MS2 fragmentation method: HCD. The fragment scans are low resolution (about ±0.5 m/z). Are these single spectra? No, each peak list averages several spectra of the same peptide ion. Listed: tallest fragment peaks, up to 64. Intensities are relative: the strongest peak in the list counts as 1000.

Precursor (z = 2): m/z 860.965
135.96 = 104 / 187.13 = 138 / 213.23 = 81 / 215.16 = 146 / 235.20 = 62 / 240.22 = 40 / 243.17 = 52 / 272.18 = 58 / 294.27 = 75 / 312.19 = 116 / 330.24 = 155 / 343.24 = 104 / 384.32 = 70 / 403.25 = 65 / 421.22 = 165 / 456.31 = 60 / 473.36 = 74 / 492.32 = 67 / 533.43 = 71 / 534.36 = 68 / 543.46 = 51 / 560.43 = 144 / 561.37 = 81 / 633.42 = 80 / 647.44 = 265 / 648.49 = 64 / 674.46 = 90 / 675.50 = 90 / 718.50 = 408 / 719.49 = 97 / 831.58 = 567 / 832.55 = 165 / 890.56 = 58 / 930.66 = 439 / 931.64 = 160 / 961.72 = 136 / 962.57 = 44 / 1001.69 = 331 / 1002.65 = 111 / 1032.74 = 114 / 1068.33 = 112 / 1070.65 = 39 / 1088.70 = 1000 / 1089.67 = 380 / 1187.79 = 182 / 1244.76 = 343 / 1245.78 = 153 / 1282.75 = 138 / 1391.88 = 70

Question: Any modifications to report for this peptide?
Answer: None.

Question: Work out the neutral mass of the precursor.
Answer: 1719.915 Da, the result of (m/z minus 1.00728) times 2.

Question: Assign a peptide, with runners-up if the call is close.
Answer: ITDFGVSAVLASSIGQR
Certainty: confident, 99%

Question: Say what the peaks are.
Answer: y_4+ (473.36), y_5+ (560.43), y_6+ (647.44), y_7+ (718.50), y_8+ (831.58), y_9+ (930.66), y_10+ (1001.69), y_11+ (1088.70), y_12+ (1187.79), y_13+ (1244.76), y_14+ (1391.88), b_2+ (215.16), b_3+ (330.24), b_5+ (534.36), b_6+ (633.42), b_9+ (890.56), y_3-NH3+ (343.24), y_4-NH3+ (456.31), y_5-NH3+ (543.46), y_10-H2O++ (492.32), y_11-H2O+ (1070.65), b_3-H2O+ (312.19), a_2+ (187.13), y_6+ M+1 (648.49), y_7+ M+1 (719.49), y_8+ M+1 (832.55), y_9+ M+1 (931.64), y_10+ M+1 (1002.65), y_11+ M+1 (1089.67), y_13+ M+1 (1245.78)

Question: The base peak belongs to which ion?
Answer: m/z 1088.70 = y_11+; the last 11 residues (SAVLASSIGQR), charge 1+.